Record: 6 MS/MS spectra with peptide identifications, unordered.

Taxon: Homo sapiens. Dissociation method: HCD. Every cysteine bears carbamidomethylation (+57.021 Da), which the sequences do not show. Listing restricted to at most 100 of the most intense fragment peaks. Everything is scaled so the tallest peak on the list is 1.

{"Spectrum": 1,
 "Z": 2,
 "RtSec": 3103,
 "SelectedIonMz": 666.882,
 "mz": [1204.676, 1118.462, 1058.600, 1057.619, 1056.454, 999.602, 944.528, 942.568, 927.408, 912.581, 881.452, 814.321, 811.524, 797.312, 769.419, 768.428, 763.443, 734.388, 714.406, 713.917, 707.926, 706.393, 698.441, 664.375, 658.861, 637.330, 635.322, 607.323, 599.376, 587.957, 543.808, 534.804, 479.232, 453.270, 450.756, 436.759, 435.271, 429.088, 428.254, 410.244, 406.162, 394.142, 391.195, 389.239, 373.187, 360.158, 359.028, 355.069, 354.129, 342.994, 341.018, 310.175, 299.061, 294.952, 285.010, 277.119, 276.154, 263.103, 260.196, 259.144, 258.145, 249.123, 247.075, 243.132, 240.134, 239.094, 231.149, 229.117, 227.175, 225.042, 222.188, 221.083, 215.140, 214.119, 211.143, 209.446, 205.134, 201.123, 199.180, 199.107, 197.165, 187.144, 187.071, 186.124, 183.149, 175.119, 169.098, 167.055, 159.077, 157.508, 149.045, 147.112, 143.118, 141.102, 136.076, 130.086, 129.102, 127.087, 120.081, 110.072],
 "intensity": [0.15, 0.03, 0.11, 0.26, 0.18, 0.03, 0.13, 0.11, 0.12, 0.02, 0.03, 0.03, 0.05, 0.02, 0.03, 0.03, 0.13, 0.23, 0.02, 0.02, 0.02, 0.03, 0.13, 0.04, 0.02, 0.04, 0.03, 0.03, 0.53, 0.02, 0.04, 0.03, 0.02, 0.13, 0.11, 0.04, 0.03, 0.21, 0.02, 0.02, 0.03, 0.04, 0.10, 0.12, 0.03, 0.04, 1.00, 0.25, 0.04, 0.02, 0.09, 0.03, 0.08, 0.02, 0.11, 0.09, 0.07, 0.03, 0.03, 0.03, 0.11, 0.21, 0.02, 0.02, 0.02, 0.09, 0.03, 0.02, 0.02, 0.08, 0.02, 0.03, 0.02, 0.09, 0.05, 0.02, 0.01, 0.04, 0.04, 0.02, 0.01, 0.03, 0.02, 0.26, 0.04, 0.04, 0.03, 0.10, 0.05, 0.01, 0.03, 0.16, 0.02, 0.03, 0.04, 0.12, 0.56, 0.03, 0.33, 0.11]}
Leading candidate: KFDMIVPILEK - confident, 99%
Chemical formula: C63H105N13O16S; Taxon: Homo sapiens
Peak identities:
m/z 129.102: y1-H2O
m/z 599.376: y5
m/z 120.081: imm. F
m/z 1057.619: b9
m/z 734.388: b6
m/z 147.112: y1
m/z 1204.676: y10
m/z 944.528: b8
m/z 698.441: y6
m/z 453.270: internal PILE
m/z 389.239: y3
m/z 130.086: y1-NH3
m/z 942.568: y8
m/z 258.145: y2-H2O
m/z 391.195: b3
m/z 276.154: y2
m/z 811.524: y7
m/z 360.158: internal DMI
m/z 394.142: internal FDM
m/z 607.323: a5
m/z 706.393: a6
m/z 259.144: b2-NH3
m/z 635.322: b5
m/z 373.187: b3-H2O

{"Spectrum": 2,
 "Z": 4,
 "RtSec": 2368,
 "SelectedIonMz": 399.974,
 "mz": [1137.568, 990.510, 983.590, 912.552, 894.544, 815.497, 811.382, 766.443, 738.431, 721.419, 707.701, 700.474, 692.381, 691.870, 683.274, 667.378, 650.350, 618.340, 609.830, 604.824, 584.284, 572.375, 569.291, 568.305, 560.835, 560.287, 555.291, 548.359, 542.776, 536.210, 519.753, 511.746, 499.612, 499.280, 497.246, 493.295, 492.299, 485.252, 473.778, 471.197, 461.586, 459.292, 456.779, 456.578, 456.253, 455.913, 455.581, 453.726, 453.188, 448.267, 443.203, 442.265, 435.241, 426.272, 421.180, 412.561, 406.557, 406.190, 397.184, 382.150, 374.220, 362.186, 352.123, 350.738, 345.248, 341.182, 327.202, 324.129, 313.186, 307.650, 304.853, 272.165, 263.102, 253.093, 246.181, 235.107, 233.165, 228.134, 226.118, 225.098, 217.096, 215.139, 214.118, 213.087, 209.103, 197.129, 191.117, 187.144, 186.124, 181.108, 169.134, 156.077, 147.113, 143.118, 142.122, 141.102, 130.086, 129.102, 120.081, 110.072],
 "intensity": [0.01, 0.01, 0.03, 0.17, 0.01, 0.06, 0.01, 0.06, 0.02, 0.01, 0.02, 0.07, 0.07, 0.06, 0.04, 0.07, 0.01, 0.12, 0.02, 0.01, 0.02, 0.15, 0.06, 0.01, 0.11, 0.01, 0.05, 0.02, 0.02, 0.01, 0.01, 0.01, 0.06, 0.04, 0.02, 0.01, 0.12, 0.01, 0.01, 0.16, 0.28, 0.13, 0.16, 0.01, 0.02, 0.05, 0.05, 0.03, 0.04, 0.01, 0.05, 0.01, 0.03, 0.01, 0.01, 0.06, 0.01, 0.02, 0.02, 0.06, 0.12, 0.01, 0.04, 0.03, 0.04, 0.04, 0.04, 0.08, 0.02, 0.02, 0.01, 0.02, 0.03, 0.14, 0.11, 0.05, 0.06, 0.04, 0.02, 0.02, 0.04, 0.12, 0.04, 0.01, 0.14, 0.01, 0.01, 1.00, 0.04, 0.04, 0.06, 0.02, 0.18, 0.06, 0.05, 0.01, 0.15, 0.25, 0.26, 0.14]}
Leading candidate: TLFDHAPDKLNVVK - confident, 99%
Chemical formula: C73H117N19O21; Taxon: Homo sapiens
Peak identities:
m/z 187.144: a2
m/z 461.586: y12(3+)
m/z 120.081: imm. F
m/z 129.102: y1-H2O
m/z 147.113: y1
m/z 912.552: y8
m/z 471.197: internal FDHA
m/z 456.779: y8(2+)
m/z 572.375: y5
m/z 130.086: y1-NH3
m/z 253.093: internal DH
m/z 110.072: imm. H
m/z 209.103: internal HA
m/z 459.292: y4
m/z 618.340: y11(2+)
m/z 374.220: y10(3+)
m/z 492.299: y9(2+)
m/z 215.139: b2
m/z 246.181: y2
m/z 324.129: internal DHA
m/z 700.474: y6
m/z 667.378: internal PDKLNV
m/z 691.870: y12(2+)
m/z 412.561: y11(3+)
m/z 499.612: y13(3+) 13C
m/z 815.497: y7
m/z 235.107: internal FD-CO
m/z 186.124: internal NV-CO
m/z 341.182: internal PDK
m/z 327.202: internal LNV
m/z 214.118: internal NV
m/z 228.134: internal LN
m/z 345.248: y3
m/z 181.108: internal HA-CO
m/z 499.280: y13(3+)
m/z 350.738: y6(2+)
m/z 983.590: y9
m/z 263.102: internal FD
m/z 307.650: b5(2+)
m/z 609.830: y11-NH3(2+)
m/z 313.186: internal NVV
m/z 225.098: internal DH-CO
m/z 421.180: internal DHAP
m/z 426.272: internal LNVV
m/z 568.305: internal PDKLN
m/z 894.544: y8-H2O
m/z 213.087: internal PD
m/z 442.265: y4-NH3
m/z 197.129: b2-H2O
m/z 304.853: y8(3+)
m/z 448.267: y8-NH3(2+)

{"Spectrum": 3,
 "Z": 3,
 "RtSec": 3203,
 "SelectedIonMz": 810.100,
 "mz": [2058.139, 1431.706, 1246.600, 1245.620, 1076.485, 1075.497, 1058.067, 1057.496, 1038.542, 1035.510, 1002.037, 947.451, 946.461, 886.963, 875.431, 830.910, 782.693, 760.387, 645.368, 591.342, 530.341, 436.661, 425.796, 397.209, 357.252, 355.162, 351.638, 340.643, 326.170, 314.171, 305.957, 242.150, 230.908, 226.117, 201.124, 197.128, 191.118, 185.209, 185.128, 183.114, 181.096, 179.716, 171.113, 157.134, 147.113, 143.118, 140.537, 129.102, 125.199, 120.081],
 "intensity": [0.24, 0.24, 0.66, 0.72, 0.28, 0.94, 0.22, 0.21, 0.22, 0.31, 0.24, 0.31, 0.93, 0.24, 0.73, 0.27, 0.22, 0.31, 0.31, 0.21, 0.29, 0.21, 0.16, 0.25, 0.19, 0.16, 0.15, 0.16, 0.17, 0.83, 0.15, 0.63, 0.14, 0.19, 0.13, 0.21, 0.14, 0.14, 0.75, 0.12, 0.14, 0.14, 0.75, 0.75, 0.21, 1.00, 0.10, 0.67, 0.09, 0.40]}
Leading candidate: (carb)-KDIKKILDSVGIEADDDRLNK - probable, 90%
Chemical formula: C103H178N30O37; Taxon: Homo sapiens
Peak identities:
m/z 1075.497: y9
m/z 946.461: y8
m/z 314.171: internal IEA
m/z 875.431: y7
m/z 1245.620: y11
m/z 129.102: y1-H2O
m/z 760.387: y6
m/z 645.368: y5
m/z 530.341: y4
m/z 886.963: y16(2+)
m/z 1431.706: y13
m/z 147.113: y1
m/z 1057.496: y9-H2O

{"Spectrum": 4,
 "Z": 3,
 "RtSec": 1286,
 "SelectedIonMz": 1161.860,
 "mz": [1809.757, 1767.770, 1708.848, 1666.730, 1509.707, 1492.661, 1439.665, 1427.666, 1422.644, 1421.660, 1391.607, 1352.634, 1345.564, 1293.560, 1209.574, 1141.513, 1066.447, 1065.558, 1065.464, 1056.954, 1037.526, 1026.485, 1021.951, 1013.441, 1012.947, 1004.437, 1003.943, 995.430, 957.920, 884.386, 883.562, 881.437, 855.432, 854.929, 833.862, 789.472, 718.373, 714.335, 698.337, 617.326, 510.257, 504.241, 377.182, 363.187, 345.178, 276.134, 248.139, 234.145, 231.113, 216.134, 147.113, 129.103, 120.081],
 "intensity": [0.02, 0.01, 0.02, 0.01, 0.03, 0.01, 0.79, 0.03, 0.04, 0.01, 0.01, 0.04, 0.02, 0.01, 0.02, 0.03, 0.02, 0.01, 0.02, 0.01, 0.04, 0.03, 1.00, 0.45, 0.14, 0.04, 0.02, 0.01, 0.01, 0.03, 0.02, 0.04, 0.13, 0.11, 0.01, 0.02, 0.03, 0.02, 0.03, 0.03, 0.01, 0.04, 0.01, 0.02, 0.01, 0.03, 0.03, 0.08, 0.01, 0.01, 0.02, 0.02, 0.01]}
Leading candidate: EFPSRGKSSSYSKQFTSSTSYN(deam)RGDSTFESK - probable, 90%
Chemical formula: C149H223N41O56; Taxon: Homo sapiens
Peak identities:
m/z 1021.951: y18(2+)
m/z 1013.441: y18-NH3(2+)
m/z 1012.947: y18-H2O(2+)
m/z 234.145: y2
m/z 698.337: y6
m/z 1026.485: y9
m/z 884.386: y16(2+)
m/z 248.139: internal QF-CO
m/z 1141.513: y10
m/z 276.134: internal QF
m/z 129.103: y1-H2O
m/z 147.113: y1
m/z 363.187: y3
m/z 1767.770: y16
m/z 1391.607: y12
m/z 377.182: internal QFT
m/z 510.257: y4
m/z 120.081: imm. F
m/z 957.920: y17(2+)
m/z 1492.661: y13
m/z 1666.730: y15
m/z 345.178: y3-H2O
m/z 216.134: y2-H2O
m/z 833.862: y15(2+)

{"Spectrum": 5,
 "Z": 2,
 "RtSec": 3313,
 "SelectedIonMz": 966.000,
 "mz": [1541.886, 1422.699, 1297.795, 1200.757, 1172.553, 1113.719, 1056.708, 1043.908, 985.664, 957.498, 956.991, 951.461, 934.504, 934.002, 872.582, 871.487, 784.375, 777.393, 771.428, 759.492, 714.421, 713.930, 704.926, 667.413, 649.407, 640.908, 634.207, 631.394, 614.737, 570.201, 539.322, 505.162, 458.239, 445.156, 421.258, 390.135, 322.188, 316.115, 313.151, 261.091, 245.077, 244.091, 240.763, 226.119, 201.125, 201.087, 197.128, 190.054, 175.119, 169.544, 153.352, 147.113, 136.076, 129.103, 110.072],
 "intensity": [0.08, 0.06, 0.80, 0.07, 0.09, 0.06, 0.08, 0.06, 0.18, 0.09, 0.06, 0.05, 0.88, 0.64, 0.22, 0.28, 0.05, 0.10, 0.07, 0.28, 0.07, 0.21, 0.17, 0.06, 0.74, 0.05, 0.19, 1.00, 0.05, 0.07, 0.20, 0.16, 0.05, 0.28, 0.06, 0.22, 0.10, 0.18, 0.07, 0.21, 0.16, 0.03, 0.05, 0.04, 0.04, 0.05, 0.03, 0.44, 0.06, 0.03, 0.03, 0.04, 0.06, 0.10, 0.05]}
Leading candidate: (ac)-M(ox)AEDEPSGALLKPLVFR - confident, 99%
Chemical formula: C86H139N21O27S; Taxon: Homo sapiens
Peak identities:
m/z 631.394: y5
m/z 934.504: parent-CH4SO(2+) 13C
m/z 1297.795: y12
m/z 649.407: y12(2+)
m/z 934.002: parent-CH4SO(2+)
m/z 190.054: b1
m/z 445.156: internal AEDE
m/z 871.487: y16(2+)
m/z 759.492: y6
m/z 872.582: y7
m/z 390.135: b3
m/z 261.091: b2
m/z 713.930: y13(2+)
m/z 539.322: internal PSGALL
m/z 634.207: b5
m/z 316.115: internal AED
m/z 985.664: y8
m/z 704.926: y13-H2O(2+)
m/z 245.077: internal ED
m/z 505.162: b4
m/z 322.188: y2
m/z 957.498: parent-NH3(2+)
m/z 1541.886: y14
m/z 1056.708: y9
m/z 313.151: internal PSGA
m/z 1200.757: y11
m/z 771.428: y14(2+)
m/z 421.258: y3
m/z 956.991: parent-H2O(2+)
m/z 1113.719: y10
m/z 175.119: y1
m/z 201.087: internal AE

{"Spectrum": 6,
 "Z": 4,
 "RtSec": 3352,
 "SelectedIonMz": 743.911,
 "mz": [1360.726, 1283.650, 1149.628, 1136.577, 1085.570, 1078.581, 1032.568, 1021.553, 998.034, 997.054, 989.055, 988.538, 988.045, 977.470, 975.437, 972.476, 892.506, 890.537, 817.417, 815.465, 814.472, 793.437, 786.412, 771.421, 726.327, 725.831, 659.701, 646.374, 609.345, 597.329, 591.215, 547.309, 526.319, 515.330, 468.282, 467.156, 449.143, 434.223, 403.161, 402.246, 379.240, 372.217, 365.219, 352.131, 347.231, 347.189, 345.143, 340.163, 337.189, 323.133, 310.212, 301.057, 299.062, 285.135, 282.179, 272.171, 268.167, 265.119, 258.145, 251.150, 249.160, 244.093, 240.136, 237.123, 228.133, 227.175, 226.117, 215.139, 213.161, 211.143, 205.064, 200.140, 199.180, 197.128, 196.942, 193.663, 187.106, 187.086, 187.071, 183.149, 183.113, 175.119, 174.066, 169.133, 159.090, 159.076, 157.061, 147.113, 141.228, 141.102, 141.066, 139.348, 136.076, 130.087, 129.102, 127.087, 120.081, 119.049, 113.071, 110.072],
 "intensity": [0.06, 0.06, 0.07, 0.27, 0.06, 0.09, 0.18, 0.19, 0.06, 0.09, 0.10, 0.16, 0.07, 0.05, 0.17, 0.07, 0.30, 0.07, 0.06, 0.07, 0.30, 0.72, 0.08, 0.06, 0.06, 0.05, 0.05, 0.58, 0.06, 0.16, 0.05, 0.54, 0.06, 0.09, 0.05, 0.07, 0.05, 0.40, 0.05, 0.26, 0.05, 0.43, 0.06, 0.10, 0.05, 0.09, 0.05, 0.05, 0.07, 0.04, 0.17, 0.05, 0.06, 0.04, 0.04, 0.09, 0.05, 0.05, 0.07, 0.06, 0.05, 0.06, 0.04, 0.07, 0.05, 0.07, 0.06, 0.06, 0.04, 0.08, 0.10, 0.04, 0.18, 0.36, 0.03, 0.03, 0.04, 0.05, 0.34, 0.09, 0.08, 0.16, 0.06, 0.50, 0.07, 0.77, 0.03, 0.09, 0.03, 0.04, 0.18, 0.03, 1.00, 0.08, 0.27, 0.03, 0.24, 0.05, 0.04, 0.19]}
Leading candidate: FQTNLVPYPRIHFPLATYAPVISAEK - probable, 90%
Chemical formula: C142H214N34O36
Peak identities:
m/z 136.076: imm. Y
m/z 646.374: y6
m/z 547.309: y5
m/z 372.217: y7(2+)
m/z 434.223: y4
m/z 814.472: y8
m/z 129.102: y1-H2O
m/z 120.081: imm. F
m/z 110.072: imm. H
m/z 310.212: internal LVP
m/z 597.329: internal PVISAE
m/z 147.113: y1
m/z 1078.581: y10
m/z 997.054: y18-NH3(2+)
m/z 347.189: y3
m/z 130.087: y1-NH3
m/z 258.145: y2-H2O
m/z 1149.628: y11
m/z 468.282: internal PVISA
m/z 268.167: internal APV
m/z 282.179: internal PLA